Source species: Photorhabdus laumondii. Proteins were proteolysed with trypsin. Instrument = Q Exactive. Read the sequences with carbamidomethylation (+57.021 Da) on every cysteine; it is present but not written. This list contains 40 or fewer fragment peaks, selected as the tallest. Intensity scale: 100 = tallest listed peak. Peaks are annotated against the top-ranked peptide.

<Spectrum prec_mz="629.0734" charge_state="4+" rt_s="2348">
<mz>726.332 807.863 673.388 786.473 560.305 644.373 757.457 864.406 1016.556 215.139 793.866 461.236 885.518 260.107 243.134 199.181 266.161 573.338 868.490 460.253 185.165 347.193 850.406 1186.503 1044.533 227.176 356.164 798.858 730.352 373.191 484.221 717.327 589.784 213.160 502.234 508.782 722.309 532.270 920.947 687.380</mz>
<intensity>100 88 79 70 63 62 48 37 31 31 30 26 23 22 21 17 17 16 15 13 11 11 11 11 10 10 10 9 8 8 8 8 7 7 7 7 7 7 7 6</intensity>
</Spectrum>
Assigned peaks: 347.193 is y3, 461.236 is y4, 560.305 is y5, 673.388 is y6, 786.473 is y7, 266.161 is b2, 730.352 is b6, 532.270 is b9^2+, 589.784 is b10^2+, 726.332 is b13^2+, 807.863 is b14^2+, 864.406 is b15^2+, 920.947 is b16^2+, 717.327 is b13-H2O^2+, 798.858 is b14-H2O^2+, 185.165 is int IV-CO, 199.181 is int II-CO, 213.160 is int IV, 227.176 is int II
Sequences that fit: {"HKAEYTPHVDTGDYIIIVNAEK": 0.99}
Modifications: none
Formula: C113H173N29O36
Calculated monoisotopic mass: 2512.2598 Da
Mass error: +1.9 ppm
Intensity explained: 59%
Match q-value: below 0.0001
Protein match: Large ribosomal subunit protein uL13 (rplM, Q7N078)
Protein positions: 40-61
Organism: Photorhabdus laumondii
Order taken from the database: H1-K2, A3-T6, P7-V9, T11-D13, A20-K22
Looks chimeric with: EIMQIALNQAK (2+), giving 243.134 is b2, 460.253 is y4, 502.234 is b4, 573.338 is y5, 644.373 is y6, 757.457 is y7, 885.518 is y8, 1016.556 is y9